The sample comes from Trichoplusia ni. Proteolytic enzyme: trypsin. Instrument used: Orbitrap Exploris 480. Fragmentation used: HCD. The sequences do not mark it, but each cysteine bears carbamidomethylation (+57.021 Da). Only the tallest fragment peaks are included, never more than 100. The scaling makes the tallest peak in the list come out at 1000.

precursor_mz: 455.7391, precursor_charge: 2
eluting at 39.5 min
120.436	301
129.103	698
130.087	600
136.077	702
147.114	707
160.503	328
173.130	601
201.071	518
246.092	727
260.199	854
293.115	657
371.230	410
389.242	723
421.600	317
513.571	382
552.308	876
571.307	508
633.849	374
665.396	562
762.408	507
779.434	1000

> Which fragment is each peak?
147.114 y1
260.199 y2
389.242 y3
552.308 y4
665.396 y5
779.434 y6
246.092 b2
129.103 y1-18
130.087 y1-17
371.230 y3-18
762.408 y6-17
293.115 int(YE)
136.077 Imm-Y

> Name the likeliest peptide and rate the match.
MNLYELK - 99%

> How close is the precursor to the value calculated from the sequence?
m/z (calc) = 455.7388; error = +0.7 ppm.

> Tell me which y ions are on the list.
y1, y2, y3, y4, y5 and y6.

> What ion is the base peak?
The signal at m/z 779.434 is annotated y6: the last 6 residues (NLYELK), charge 1+.

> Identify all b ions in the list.
b2.